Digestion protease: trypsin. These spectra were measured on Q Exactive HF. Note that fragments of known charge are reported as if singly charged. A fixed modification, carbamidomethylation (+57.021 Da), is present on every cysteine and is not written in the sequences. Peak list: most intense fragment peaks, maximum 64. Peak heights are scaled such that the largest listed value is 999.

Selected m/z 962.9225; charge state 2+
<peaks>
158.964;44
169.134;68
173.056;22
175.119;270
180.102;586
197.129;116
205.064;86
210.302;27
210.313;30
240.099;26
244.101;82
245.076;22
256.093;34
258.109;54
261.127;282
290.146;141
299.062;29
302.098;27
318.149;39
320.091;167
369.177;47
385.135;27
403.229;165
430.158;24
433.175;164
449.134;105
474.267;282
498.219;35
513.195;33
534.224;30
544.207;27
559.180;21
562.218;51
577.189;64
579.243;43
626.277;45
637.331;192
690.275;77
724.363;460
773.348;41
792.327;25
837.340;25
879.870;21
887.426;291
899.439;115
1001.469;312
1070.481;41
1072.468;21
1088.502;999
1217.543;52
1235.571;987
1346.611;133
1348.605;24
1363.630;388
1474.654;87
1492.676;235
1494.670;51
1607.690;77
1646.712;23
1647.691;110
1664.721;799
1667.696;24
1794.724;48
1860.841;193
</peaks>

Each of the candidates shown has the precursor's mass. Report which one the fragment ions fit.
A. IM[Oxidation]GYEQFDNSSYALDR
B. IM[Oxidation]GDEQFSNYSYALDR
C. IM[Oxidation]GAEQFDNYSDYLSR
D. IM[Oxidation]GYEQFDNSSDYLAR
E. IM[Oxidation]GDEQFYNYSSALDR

IM[Oxidation]GDEQFSNYSYALDR, choice B.

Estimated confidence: 0.99
What each peak is:
y(1)	175.119
y(2)	290.146
y(3)	403.229
y(4)	474.267
y(5)	637.331
y(6)	724.363
y(7)	887.426
y(8)	1001.469
y(9)	1088.502
y(10)	1235.571
y(11)	1363.630
y(12)	1492.676
y(13)	1607.690
y(14)	1664.721
b(2)	261.127
b(3)	318.149
b(4)	433.175
b(5)	562.218
b(6)	690.275
b(7)	837.340
y(9)-H2O	1070.481
y(11)-NH3	1346.611
y(12)-H2O	1474.654
y(14)-H2O	1646.712
y(14)-NH3	1647.691
y(15)-NH3	1794.724
b(2)-CH4SO	197.129
b(4)-CH4SO	369.177
b(5)-CH4SO	498.219
b(5)-H2O	544.207
b(6)-CH4SO	626.277
b(7)-CH4SO	773.348
a(5)	534.224
GD internal	173.056
M[Oxidation]G internal	205.064
EQ-H2O internal	240.099
DE internal	245.076
EQ internal	258.109
GDE internal	302.098
M[Oxidation]GD internal	320.091
GDEQ internal	430.158
M[Oxidation]GDE internal	449.134